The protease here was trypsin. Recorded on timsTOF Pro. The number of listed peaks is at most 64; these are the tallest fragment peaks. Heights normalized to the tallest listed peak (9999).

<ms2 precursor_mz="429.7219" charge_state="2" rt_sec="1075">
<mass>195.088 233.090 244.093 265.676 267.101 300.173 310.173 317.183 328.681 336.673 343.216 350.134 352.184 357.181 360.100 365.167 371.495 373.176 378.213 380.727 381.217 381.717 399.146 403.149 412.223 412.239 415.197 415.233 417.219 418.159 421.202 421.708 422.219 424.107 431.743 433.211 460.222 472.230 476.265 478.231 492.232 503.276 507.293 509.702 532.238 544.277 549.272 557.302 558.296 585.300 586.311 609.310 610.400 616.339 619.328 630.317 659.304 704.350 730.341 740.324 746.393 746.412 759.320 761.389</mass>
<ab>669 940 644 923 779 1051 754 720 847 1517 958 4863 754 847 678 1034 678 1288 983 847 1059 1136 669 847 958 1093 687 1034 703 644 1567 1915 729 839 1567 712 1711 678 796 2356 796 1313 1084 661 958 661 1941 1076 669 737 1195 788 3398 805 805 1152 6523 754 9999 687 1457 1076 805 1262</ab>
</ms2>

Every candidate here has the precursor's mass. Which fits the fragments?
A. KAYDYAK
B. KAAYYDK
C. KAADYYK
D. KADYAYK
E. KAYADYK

Final answer: D, KADYAYK.

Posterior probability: 98%
Assignments: 310.173 y2, 350.134 int(ADY), 381.217 y3, 421.202 p-NH3++, 460.222 b4-H2O, 478.231 b4, 532.238 b5-NH3, 544.277 y4, 549.272 b5, 659.304 y5, 730.341 y6